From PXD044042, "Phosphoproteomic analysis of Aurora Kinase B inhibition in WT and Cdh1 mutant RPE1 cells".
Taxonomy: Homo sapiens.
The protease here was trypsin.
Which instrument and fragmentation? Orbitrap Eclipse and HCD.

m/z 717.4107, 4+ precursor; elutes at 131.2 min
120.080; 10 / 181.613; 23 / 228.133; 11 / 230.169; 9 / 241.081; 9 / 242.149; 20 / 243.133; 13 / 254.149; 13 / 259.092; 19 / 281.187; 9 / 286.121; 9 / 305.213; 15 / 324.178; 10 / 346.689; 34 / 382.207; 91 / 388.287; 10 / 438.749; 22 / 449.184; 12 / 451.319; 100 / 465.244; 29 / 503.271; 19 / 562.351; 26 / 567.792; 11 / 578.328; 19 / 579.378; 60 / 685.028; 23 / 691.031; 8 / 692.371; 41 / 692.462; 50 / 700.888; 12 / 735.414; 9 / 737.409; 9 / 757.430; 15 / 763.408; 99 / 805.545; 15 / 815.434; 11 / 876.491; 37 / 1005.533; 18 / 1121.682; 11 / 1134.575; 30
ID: [TMTpro]-C[Carbamidomethyl]LNALEELGTLQVTSQILQK[TMTpro] - almost certain, 99%
Modified residues: a TMTpro tag on the N-terminus, carbamidomethylation on C1 and a TMTpro tag on K20
Molecular formula: C113[13C]14H218N28[15N]4O39S
Theoretical neutral mass: 2865.6131 Da
Error: +0.2 ppm
Matched intensity: 64%
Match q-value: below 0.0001
Protein match: Hepatoma-derived growth factor-related protein 2 (HDGFL2, Q7Z4V5)
Residues: 496-515
Species: Homo sapiens
Observed mass: 2865.614 Da
Residues the ladder does not order: L8-V13, T14-Q16
Peak identities: [(228.13, "internal LN"), (241.08, "internal EE-H2O"), (242.15, "internal LQ"), (243.13, "internal LE"), (259.09, "internal EE"), (305.21, "whole tag"), (451.32, "y1"), (465.24, "b1"), (562.35, "y2-NH3"), (578.33, "b2"), (579.38, "y2"), (692.37, "b3"), (692.46, "y3"), (735.41, "a4"), (763.41, "b4"), (805.55, "y4"), (876.49, "b5"), (1005.53, "b6"), (1121.68, "y7"), (1134.58, "b7")]